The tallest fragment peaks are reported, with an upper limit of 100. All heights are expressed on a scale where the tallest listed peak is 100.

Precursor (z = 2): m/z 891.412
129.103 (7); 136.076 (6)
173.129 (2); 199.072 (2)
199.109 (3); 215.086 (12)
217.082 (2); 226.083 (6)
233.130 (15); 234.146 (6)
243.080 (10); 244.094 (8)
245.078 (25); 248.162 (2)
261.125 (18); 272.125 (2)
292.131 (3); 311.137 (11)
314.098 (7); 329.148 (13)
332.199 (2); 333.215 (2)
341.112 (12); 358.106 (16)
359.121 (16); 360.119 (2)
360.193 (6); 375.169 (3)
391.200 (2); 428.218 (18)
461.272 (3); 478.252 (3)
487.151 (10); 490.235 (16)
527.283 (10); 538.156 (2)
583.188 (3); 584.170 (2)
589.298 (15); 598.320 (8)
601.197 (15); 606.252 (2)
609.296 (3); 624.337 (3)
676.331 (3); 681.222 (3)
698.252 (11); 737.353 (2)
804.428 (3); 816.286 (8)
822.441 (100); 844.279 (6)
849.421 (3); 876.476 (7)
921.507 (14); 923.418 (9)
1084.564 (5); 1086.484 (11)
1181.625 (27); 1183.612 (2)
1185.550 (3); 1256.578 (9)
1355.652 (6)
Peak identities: 822.441: y7; 1181.625: y10; 245.078: int. DE; 261.125: int. PY; 358.106: b3; 490.235: int. PTYQ; 359.121: int. DEN; 601.197: b5; 233.130: int. PY-CO; 589.298: int. PTYQV; 921.507: y8; 341.112: int. DEN-H2O; 215.086: a2; 698.252: b6; 243.080: b2; 487.151: b4; 244.094: int. EN; 129.103: y1-H2O; 136.076: imm(Y); 226.083: int. EN-H2O; 234.146: y2; 844.279: b7-NH3; 360.193: int. PYV; 1084.564: y9; 461.272: y4; 375.169: int. NPY; 676.331: int. PTYQVS; 624.337: y5; 804.428: y7-H2O; 199.109: int. PT; 681.222: b6-NH3; 583.188: b5-H2O; 292.131: int. YQ; 333.215: y3; 391.200: int. YQV; 217.082: int. DE-CO; 584.170: b5-NH3
Likeliest peptide: C(pyrocam)VDENPYVPTYQVSK
ID confidence: leaning

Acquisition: Sample organism: Arabidopsis thaliana. Sample conditions: strain: Col-0; genotype: wild type; material: seedlings (cotyledons); treatment: lincomycin; time: 6 days after sowing; extract: soluble protein fraction. Digestion was done with trypsin. Acquired on Q Exactive.